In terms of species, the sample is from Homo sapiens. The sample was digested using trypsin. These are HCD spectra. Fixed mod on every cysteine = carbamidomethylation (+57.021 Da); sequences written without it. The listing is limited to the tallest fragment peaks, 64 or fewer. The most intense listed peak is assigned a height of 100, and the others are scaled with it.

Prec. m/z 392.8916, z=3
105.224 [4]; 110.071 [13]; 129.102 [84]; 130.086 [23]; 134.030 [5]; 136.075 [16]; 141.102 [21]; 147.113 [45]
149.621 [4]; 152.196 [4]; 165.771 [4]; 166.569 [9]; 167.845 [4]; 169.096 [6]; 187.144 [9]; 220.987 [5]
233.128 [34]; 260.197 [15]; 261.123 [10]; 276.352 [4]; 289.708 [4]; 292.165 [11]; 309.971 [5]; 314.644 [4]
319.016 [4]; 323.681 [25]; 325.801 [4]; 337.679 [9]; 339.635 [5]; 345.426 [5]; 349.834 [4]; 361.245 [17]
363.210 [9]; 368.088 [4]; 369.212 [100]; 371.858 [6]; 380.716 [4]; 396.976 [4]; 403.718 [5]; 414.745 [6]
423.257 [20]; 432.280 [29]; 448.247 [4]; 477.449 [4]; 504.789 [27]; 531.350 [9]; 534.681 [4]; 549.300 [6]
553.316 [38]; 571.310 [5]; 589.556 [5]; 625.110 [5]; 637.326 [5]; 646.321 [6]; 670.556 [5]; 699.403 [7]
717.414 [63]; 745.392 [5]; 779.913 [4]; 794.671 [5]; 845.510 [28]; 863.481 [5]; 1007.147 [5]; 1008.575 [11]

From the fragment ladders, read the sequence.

With a charge of 3+, the precursor at m/z 392.8916 amounts to 1175.653 Da as a neutral molecule.

y series, C-terminal end first, starting from the mass of water plus a proton (19.018):
y1 147.113: +128.095 = K
y2 260.197: +113.084 = L/I
y3 361.245: +101.048 = T
y4 432.280: +71.035 = A
y5 531.350: +99.070 = V
y? 717.414: +186.064 = possibly W, or A + D, or E + G
y? 845.510: +128.096 = K
y? 1008.575: +163.065 = Y
Between the last y ion and the whole peptide (MH+): 168.09 = possibly A + P

Beginning at a proton (1.007), read the b ions from the N-terminus:
b2 169.096: +168.089 = possibly A + P
b? 646.321: +477.225 = a stretch that the mass alone does not identify
b? 745.392: +99.071 = V

Combined: [168.089]YK[186.064]VATLK. These steps give only the mass of each gap. Leu and Ile weigh the same, so both are written L.

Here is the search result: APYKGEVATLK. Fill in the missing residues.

The gap of 168.089 is AP, calculated 168.090.
The gap of 186.064 is GE, calculated 186.064.
Calculated mass 1175.655 Da; observed 1175.653 Da.

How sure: 99%
Peak identities: 147.113 y1 +K; 260.197 y2 +L; 361.245 y3 +T; 432.280 y4 +A; 531.350 y5 +V; 717.414 y7 +GE; 845.510 y8 +K; 423.257 y8^2+; 1008.575 y9 +Y; 504.789 y9^2+; 553.316 y10^2+ +P; 369.212 y10^3+; 169.096 b2 +AP; 646.321 b6; 745.392 b7 +V; 129.102 y1-H2O; 130.086 y1-NH3; 699.403 y7-H2O; 414.745 y8-NH3^2+; 141.102 a2; 233.128 int. PY-CO; 261.123 int. PY; 292.165 int. YK; 136.075 immonium Y